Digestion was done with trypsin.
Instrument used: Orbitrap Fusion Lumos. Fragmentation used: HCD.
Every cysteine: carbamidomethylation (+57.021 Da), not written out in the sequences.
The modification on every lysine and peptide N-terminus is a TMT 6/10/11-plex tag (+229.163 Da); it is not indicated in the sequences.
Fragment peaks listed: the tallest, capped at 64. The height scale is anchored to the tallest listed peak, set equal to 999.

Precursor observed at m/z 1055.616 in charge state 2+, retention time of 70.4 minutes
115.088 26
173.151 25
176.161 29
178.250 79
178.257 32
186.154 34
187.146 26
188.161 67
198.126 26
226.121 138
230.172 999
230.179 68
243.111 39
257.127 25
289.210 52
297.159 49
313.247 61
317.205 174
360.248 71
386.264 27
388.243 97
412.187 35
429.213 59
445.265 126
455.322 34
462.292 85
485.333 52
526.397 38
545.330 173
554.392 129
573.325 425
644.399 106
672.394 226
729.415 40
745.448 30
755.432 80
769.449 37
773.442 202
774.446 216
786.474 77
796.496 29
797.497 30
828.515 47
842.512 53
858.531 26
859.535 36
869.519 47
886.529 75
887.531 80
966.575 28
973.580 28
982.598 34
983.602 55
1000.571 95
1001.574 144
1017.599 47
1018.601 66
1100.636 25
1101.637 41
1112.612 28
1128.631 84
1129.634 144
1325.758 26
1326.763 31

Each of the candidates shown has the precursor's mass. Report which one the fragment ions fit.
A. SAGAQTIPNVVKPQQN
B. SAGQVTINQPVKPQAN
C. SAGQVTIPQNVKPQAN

The peptide is SAGQVTINQPVKPQAN (B). Compare the matched b and y ions: 3 for A, 13 for B and 10 for C.

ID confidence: 0.99
Assignments: 230.172 -> intact tag, 257.127 -> internal-AGQ, 289.210 -> a1, 297.159 -> internal-PQA, 317.205 -> b1, 360.248 -> a2, 388.243 -> b2, 412.187 -> y4-NH3, 429.213 -> y4, 445.265 -> b3, 545.330 -> a4, 554.392 -> internal-PVK, 573.325 -> b4, 644.399 -> a5, 672.394 -> b5, 745.448 -> a6, 755.432 -> b6-H2O, 769.449 -> y12++, 773.442 -> b6, 786.474 -> y5, 858.531 -> a7, 886.529 -> b7, 887.531 -> b7 isotope, 982.598 -> y7, 1000.571 -> b8, 1100.636 -> a9, 1128.631 -> b9